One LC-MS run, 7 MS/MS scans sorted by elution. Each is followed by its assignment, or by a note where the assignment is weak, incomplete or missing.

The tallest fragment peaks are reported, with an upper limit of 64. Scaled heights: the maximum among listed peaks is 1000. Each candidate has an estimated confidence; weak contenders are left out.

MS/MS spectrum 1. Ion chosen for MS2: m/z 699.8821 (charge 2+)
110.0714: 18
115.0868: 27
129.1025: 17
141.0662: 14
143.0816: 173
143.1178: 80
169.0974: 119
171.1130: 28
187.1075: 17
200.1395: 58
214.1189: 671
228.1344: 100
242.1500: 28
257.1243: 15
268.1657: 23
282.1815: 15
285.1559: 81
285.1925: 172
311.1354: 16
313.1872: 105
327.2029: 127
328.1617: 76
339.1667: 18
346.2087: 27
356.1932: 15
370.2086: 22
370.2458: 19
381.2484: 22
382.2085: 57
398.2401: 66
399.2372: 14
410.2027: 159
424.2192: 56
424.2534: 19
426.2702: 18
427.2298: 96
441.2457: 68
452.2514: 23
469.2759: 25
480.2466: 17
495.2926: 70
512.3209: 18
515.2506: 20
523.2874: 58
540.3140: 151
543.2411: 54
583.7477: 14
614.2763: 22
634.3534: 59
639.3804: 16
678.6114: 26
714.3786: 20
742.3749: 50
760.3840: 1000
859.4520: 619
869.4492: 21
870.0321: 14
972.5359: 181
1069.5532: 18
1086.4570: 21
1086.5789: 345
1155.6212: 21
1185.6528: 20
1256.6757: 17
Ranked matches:
* AAAVNIVPTS[Formyl]TGAAK - 0.40
* AAAVNIVPTST[Formyl]GAAK - 0.25
* AAAVNIVPT[Formyl]STGAAK - 0.25
The peaks do not settle the modification site.
Organism: Synechocystis sp.; Precursor neutral mass: 1397.750 Da
Annotated peaks for the first candidate:
760.3840,y8
214.1189,b3
859.4520,y9
1086.5789,y11
972.5359,y10
143.0816,b2
285.1925,a4
410.2027,b5-NH3
540.3140,b6
327.2029,int VNI
313.1872,b4
228.1344,int NI
427.2298,b5
285.1559,int AVN
143.1178,int AV-CO
398.2401,int AVNI
200.1395,y2-H2O
523.2874,b6-NH3
543.2411,int PTS[Formyl]TGA
742.3749,y8-H2O
171.1130,int AV
242.1500,int AAV
115.0868,a2
346.2087,y4
1185.6528,y12
424.2534,int NIVP
1069.5532,y11-NH3
512.3209,a6
426.2702,int VNIV
1256.6757,y13
129.1025,y1-H2O
639.3804,b7
356.1932,int AAVN
399.2372,a5

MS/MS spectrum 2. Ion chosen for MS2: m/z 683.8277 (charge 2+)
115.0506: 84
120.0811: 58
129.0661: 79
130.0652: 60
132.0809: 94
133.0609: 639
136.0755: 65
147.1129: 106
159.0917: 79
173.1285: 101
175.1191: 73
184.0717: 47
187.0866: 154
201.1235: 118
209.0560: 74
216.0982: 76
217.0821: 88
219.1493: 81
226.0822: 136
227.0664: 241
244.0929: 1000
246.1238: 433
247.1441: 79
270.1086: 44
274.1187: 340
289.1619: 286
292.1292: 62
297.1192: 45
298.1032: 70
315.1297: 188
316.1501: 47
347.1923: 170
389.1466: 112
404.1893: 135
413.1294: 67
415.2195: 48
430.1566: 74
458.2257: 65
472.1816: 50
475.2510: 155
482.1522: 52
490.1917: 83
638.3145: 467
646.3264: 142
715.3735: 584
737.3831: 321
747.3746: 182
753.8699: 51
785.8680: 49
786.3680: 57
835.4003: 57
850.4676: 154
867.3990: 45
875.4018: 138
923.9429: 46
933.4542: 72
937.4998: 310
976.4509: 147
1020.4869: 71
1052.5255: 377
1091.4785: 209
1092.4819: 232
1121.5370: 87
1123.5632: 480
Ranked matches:
* N[Deamidated]QADSLVYQAEK - 0.65
* NQ[Deamidated]ADSLVYQAEK - 0.30
The peaks do not settle the modification site.
Organism: Synechocystis sp.; Precursor neutral mass: 1365.641 Da
Annotated peaks for the first candidate:
244.0929,b2
1123.5632,y10
638.3145,y5
1052.5255,y9
737.3831,y6
937.4998,y8
227.0664,b2-NH3
315.1297,b3
347.1923,y3
475.2510,y4
850.4676,y7
226.0822,b2-H2O
201.1235,int SL
147.1129,y1
173.1285,int SL-CO
216.0982,a2
430.1566,b4
298.1032,b3-NH3
413.1294,b4-NH3
136.0755,Imm-Y
458.2257,y4-NH3
292.1292,int YQ
415.2195,int DSLV
316.1501,int DSL
297.1192,b3-H2O

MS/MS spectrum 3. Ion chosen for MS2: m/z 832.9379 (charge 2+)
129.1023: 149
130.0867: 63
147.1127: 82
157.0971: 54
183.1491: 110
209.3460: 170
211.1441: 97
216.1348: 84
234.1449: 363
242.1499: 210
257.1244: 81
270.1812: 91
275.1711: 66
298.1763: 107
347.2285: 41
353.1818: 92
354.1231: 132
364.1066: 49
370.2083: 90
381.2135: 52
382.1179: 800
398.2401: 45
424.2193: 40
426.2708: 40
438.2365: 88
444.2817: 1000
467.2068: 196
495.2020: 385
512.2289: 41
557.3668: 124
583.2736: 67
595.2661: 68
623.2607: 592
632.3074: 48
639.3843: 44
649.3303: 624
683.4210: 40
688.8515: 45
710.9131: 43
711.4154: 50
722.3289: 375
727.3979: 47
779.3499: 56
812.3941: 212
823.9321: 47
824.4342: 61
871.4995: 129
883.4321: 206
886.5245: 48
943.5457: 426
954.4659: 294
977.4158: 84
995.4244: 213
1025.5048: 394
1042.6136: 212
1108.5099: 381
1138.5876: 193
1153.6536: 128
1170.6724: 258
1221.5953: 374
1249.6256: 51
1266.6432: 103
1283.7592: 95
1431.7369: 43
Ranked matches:
* C[Pyro-carbamidomethyl]THIQVGSEILPISK - 0.75
Precursor neutral mass: 1663.861 Da
Annotated peaks:
444.2817,y4
382.1179,b3
623.2607,b5
943.5457,y9
495.2020,b4
1108.5099,b10
722.3289,b6
1221.5953,b11
234.1449,y2
1170.6724,y11
995.4244,b9
1042.6136,y10
242.1499,int IQ
467.2068,a4
129.1023,y1-H2O
354.1231,a3
1153.6536,y11-NH3
557.3668,y5
183.1491,int LP-CO
298.1763,int PIS
211.1441,int LP
1283.7592,y12
216.1348,y2-H2O
977.4158,b9-H2O
147.1127,y1
595.2661,a5
130.0867,y1-NH3
824.4342,precursor-H2O 2+ isotope
779.3499,b7
157.0971,int VG
711.4154,y13 2+ isotope
364.1066,b3-H2O
886.5245,y8
823.9321,precursor-H2O 2+
398.2401,int IQVG
710.9131,y13 2+
1431.7369,b13
347.2285,y3
426.2708,y4-H2O

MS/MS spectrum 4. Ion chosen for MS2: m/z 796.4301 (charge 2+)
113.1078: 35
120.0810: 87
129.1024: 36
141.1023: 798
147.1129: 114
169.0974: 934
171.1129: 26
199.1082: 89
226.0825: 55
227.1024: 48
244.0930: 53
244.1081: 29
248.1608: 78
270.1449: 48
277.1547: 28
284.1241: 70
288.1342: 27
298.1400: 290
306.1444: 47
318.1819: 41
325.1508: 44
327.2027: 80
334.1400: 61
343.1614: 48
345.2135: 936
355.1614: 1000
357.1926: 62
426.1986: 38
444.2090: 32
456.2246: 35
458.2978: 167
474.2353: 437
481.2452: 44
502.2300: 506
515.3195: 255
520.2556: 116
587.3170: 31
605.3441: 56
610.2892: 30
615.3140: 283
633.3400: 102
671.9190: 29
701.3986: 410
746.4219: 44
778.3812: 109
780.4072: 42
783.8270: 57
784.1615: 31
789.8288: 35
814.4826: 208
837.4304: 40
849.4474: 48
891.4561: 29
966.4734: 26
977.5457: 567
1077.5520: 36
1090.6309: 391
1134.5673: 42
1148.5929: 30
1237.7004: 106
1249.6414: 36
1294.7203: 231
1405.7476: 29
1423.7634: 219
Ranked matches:
* [Delta:H(2)C(2)]-AAEGFIYIWGLPTK - 0.90
Precursor mass error: +0.6 ppm; Cleavages seen: 12 of 13; Organism: Synechocystis sp.; Precursor neutral mass: 1590.846 Da
Annotated peaks:
355.1614,b4
345.2135,y3
169.0974,b2
141.1023,a2
977.5457,y8
502.2300,b5
474.2353,a5
701.3986,y6
1090.6309,y9
298.1400,b3
615.3140,b6
515.3195,y5
1294.7203,y11
1423.7634,y12
814.4826,y7
458.2978,y4
520.2556,int YIWG
147.1129,y1
778.3812,b7
1237.7004,y10
199.1082,int PT
120.0810,Imm-F
327.2027,y3-H2O
248.1608,y2
357.1926,int IWG
334.1400,int EGF
270.1449,a3
481.2452,int GFIY
1134.5673,b10
318.1819,int GFI
129.1024,y1-H2O
587.3170,a6
1405.7476,y12-H2O
244.1081,int WG
891.4561,b8
277.1547,int IY
171.1129,int GL

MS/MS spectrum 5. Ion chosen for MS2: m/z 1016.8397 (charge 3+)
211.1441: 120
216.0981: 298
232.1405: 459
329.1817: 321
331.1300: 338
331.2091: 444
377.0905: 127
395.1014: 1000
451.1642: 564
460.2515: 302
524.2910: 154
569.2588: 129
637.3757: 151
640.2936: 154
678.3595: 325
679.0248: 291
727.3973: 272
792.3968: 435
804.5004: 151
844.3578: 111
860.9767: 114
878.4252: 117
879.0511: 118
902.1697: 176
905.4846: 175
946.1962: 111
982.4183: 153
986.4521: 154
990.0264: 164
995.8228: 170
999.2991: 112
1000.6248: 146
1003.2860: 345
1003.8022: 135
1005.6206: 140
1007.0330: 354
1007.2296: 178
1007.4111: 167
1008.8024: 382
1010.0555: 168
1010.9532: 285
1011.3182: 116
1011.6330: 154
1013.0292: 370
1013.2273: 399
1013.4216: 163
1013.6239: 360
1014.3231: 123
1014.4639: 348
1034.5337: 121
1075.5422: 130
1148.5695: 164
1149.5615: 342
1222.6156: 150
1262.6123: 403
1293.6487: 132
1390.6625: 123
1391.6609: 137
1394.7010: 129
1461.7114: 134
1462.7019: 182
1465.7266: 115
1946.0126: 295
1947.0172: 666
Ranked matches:
* TNLLDGLITAFAN[Deamidated]NQAQNN[Deamidated]GALNAFEVGR - 0.40
* TNLLDGLITAFANN[Deamidated]QAQNN[Deamidated]GALNAFEVGR - 0.35
* TNLLDGLITAFANNQ[Deamidated]AQNN[Deamidated]GALNAFEVGR - 0.05
The peaks do not settle the modification site.
Organism: Synechocystis sp.; Precursor neutral mass: 3047.497 Da
Annotated peaks for the first candidate:
232.1405,y2
331.2091,y3
792.3968,y7
1262.6123,y12
678.3595,y6
329.1817,b3
460.2515,y4
216.0981,b2
727.3973,b7
905.4846,y8
1148.5695,y11
1391.6609,y13 isotope
1461.7114,y14
1390.6625,y13
1465.7266,y28-NH3 2+

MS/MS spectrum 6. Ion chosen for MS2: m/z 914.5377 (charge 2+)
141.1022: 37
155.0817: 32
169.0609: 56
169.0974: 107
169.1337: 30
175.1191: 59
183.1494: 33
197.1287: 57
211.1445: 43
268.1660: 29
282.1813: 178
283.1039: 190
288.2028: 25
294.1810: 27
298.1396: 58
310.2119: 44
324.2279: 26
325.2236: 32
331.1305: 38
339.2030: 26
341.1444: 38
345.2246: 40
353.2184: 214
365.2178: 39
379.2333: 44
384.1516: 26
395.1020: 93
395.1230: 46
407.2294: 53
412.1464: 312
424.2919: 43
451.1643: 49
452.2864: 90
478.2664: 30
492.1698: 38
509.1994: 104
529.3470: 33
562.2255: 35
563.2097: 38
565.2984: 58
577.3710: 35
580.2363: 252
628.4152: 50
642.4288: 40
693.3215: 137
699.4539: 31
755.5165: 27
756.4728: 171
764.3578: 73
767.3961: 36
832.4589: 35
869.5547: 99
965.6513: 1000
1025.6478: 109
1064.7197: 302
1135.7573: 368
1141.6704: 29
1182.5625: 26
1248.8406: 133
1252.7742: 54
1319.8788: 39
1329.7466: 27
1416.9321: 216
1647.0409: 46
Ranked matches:
* AN[Ammonia-loss]NEPALAVPLLLQIIR - 0.60
* ANN[Ammonia-loss]EPALAVPLLLQIIR - 0.10
The peaks do not settle the modification site.
Precursor neutral mass: 1827.061 Da
Annotated peaks for the first candidate:
965.6513,y8
1135.7573,y10
412.1464,b4
1064.7197,y9
580.2363,b6
1416.9321,y13
353.2184,int PALA
283.1039,b3
282.1813,int PAL
693.3215,b7
1248.8406,y11
169.0974,int PA
509.1994,b5
452.2864,int PALAV
764.3578,b8
175.1191,y1
298.1396,int EPA
197.1287,int VP
169.0609,b2
395.1230,b4-NH3
310.2119,int VPL
211.1445,int PL
642.4288,y5
1319.8788,y12
492.1698,b5-NH3
563.2097,b6-NH3
341.1444,int NEP
141.1022,int PA-CO
562.2255,b6-H2O
183.1494,int PL-CO
529.3470,y4
169.1337,int VP-CO
268.1660,int AVP
755.5165,y6
384.1516,a4
324.2279,int PLL
288.2028,y2

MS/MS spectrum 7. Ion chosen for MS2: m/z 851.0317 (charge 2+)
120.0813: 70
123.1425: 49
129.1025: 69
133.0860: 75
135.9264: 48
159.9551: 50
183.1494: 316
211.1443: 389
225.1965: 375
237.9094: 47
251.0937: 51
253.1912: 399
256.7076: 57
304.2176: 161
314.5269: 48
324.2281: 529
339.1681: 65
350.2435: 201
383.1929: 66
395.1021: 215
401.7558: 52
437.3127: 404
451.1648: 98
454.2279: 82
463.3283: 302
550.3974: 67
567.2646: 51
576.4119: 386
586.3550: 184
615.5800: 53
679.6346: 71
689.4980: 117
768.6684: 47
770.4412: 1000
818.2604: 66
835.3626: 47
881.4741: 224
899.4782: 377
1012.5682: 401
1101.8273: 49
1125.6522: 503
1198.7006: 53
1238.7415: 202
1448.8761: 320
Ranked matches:
* [Delta:H(2)C(2)]-LLPIILLEPSPSALAK - 0.85
Precursor mass error: +0.0 ppm; Cleavages seen: 8 of 15; Organism: Synechocystis sp.; Precursor neutral mass: 1700.049 Da
Annotated peaks:
770.4412,y8
324.2281,int LPI
1125.6522,y11
437.3127,int LPII
1012.5682,y10
253.1912,b2
211.1443,int LP
576.4119,b5
899.4782,y9
225.1965,a2
1448.8761,y14
183.1494,int LP-CO
463.3283,b4
881.4741,y9-H2O
1238.7415,y12
350.2435,b3
586.3550,y6
689.4980,b6
129.1025,y1-H2O
550.3974,int PIILL

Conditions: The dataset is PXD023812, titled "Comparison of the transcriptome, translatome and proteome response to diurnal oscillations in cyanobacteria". The sample derives from Synechocystis sp. PCC 6803 substr. GT-I. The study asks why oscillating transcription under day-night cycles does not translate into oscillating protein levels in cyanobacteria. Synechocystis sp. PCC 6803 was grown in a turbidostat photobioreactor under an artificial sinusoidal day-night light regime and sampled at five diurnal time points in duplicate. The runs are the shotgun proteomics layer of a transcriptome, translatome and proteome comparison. Proteins were proteolysed with trypsin. Tandem mass spectra were obtained on Q Exactive HF by means of HCD fragmentation.